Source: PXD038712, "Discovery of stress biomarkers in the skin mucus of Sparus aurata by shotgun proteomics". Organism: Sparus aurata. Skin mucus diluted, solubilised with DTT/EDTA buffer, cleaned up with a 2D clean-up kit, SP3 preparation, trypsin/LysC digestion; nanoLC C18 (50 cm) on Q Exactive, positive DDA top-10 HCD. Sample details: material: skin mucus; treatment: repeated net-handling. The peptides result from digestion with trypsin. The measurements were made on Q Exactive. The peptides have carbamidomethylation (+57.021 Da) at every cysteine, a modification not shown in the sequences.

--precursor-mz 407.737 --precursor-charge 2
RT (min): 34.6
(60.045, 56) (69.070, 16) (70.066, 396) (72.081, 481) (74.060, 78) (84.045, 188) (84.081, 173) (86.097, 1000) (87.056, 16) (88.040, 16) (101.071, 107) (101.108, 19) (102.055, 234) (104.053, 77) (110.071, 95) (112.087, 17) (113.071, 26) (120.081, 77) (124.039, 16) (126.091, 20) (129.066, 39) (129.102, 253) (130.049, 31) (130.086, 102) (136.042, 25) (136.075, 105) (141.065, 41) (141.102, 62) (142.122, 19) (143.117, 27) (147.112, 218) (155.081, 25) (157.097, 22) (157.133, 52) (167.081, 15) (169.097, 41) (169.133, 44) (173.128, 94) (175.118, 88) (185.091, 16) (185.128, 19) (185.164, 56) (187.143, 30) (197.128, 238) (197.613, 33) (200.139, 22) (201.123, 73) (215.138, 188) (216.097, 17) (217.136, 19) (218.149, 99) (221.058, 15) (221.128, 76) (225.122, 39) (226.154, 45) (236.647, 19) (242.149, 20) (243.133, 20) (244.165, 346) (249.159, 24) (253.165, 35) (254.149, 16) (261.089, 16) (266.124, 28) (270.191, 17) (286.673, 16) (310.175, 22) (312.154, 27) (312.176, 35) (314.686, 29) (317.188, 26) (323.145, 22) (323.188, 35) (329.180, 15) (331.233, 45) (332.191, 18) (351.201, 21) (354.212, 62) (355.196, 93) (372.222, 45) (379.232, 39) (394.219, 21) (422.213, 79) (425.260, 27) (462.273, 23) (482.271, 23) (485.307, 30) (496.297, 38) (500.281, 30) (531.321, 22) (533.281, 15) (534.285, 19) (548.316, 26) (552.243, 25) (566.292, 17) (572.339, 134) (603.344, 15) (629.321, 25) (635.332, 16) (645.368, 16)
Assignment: ELSLQPK
How sure: 98%
Modifications: none
Formula: C36H63N9O12
Theoretical neutral mass: 813.4596 Da
From protein: Glycine--tRNA ligase (GARS1, A0A671WH87)
Organism: Sparus aurata
Observed mass: 813.459 Da
Assignments:
immonium S	60.045
immonium P	70.066
immonium E-18	84.045
immonium K-17	84.081
immonium L/I	86.097
immonium Q	101.071
immonium K	101.108
a1	102.055
y1-18	129.102
y1-17	130.086
y1	147.112
int LS-28	173.128
int LS	201.123
a2	215.138
b2-18	225.122
y2-18	226.154
int LQ	242.149
b2	243.133
y2	244.165
y5^2	286.673
b3-18	312.154
int SLQ	329.180
y3-18	354.212
y3-17	355.196
y3	372.222
y4	485.307
y5	572.339